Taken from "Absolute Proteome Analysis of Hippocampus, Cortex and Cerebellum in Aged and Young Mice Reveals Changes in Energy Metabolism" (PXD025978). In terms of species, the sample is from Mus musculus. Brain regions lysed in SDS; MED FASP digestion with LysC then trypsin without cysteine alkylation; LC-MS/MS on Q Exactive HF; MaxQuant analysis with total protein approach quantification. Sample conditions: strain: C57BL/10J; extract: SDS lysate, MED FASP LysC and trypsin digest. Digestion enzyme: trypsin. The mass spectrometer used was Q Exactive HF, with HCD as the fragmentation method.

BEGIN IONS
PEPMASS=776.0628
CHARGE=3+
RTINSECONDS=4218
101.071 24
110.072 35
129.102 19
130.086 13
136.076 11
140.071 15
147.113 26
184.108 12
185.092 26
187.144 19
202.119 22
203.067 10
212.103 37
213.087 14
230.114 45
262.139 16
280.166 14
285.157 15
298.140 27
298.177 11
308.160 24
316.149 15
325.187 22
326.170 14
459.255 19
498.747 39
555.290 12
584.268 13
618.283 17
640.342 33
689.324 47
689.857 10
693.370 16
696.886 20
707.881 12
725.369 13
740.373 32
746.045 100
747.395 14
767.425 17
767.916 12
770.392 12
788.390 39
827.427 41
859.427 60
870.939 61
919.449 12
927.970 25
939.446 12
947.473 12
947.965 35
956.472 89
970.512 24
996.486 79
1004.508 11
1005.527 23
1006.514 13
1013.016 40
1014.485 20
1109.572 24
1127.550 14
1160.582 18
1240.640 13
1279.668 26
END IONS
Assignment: DSLASN(deam)IIHLTPQNQPHPSAGK (prob. 65%) / DSLASNIIHLTPQNQPHPSAGK as its M+1 isotope (prob. 10%)
The extra dalton could be deamidation or an isotope peak.
Annotation under the best match:
110.072 → imm H
298.140 → b3-H2O
147.113 → y1
101.071 → imm Q
970.512 → y18++
459.255 → y5
129.102 → y1-H2O
1160.582 → y11
693.370 → y7
316.149 → b3
747.395 → y14-H2O++
130.086 → y1-NH3
770.392 → precursor-NH3+++
203.067 → b2